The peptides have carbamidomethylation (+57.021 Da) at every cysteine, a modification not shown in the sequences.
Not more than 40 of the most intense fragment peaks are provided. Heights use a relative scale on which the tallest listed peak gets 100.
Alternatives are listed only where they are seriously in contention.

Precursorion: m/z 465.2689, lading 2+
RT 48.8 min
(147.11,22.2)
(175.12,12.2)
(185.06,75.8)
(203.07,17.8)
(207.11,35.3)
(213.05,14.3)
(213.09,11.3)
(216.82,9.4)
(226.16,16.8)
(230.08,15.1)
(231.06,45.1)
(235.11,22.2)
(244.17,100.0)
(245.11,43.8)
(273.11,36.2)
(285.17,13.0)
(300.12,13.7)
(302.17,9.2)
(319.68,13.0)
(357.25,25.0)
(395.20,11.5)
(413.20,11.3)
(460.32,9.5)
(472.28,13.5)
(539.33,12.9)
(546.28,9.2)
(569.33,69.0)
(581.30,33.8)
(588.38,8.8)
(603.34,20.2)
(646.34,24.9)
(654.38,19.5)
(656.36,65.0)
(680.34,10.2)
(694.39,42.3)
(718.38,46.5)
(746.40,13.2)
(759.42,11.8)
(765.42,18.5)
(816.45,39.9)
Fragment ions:
* 147.11 = y1
* 646.34 = y5
* 759.42 = y6
* 816.45 = y7
* 765.42 = b7-18
Top candidate: LGIEELQK - probable, 90%
Chemical formula: C41H72N10O14
Theoretical neutral mass: 928.5229 Da
Precursor mass error: +0.3 ppm
Matched intensity: 11%
Backbone bonds with an ion: 4 of 7
From protein: Golgin A2 (GOLGA2, A0A3Q1LTM9)
Position in protein: 367-374
Organism: Bos taurus
Neutral mass: 928.523 Da
Residues whose order the peaks leave open: E4-Q7

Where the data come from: Taxonomy: Bos taurus. Conditions of this sample: material: testes parenchyma. The protein sample was treated with trypsin for digestion. Fragment spectra were generated by HCD and measured on Q Exactive.